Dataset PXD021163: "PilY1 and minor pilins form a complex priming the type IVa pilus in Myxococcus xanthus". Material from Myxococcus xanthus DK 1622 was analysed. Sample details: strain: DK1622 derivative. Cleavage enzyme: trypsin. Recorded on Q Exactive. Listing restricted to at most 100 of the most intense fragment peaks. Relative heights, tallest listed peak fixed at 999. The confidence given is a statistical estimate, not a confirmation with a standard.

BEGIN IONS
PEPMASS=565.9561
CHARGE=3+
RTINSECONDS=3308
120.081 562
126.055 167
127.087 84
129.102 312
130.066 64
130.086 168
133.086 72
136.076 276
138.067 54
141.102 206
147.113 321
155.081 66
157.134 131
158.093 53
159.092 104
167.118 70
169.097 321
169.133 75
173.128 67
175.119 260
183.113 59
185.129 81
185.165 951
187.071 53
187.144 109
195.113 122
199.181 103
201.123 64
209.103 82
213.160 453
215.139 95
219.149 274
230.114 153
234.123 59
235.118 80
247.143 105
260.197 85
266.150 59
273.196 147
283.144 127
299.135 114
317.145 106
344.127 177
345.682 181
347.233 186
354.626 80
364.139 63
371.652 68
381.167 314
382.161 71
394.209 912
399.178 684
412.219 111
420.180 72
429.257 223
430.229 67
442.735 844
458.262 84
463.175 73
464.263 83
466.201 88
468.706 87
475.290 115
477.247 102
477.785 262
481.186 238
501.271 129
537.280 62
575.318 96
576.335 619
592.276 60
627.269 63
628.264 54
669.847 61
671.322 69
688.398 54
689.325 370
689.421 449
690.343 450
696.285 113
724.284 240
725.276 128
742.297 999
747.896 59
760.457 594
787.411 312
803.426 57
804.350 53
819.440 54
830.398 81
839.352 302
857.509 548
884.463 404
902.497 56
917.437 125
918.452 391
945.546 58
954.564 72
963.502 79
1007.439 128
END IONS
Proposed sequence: NFHPMDPPAITQSIK
Reliability: high, 99%
Competing matches: -
Modifications: none; Formula: C76H118N20O22S; Calculated mass: 1694.8450 Da; Intensity explained: 44%; Backbone bonds with an ion: 11 of 14; Source protein: Group II decarboxylase family protein (MXAN_5012, Q1D2F6); Position in protein: 51-65; Protein's organism: Myxococcus xanthus; Neutral mass: 1694.846 Da; Order not shown by the fragments: N1-H3, P4-M5
Peak identities: 742.297 (b_6) | 399.178 (b_3) | 576.335 (y_5) | 760.457 (y_7) | 120.081 (imm F) | 857.509 (y_8) | 689.421 (y_6) | 147.113 (y_1) | 381.167 (b_3-H2O) | 129.102 (y_1-H2O) | 839.352 (b_7) | 477.785 (y_9²⁺) | 724.284 (b_6-H2O) | 481.186 (int. HPMD) | 429.257 (y_8²⁺) | 347.233 (y_3) | 344.127 (int. PMD) | 130.086 (y_1-NH3) | 725.276 (b_6-NH3) | 1007.439 (b_9) | 475.290 (y_4) | 299.135 (int. TQS-H2O) | 317.145 (int. TQS) | 468.706 (b_8²⁺) | 260.197 (y_2) | 458.262 (y_4-NH3) | 420.180 (b_7²⁺) | 954.564 (y_9) | 371.652 (b_6²⁺) | 430.229 (int. ITQS) | 627.269 (b_5) | 266.150 (int. PPA) | 234.123 (a_2)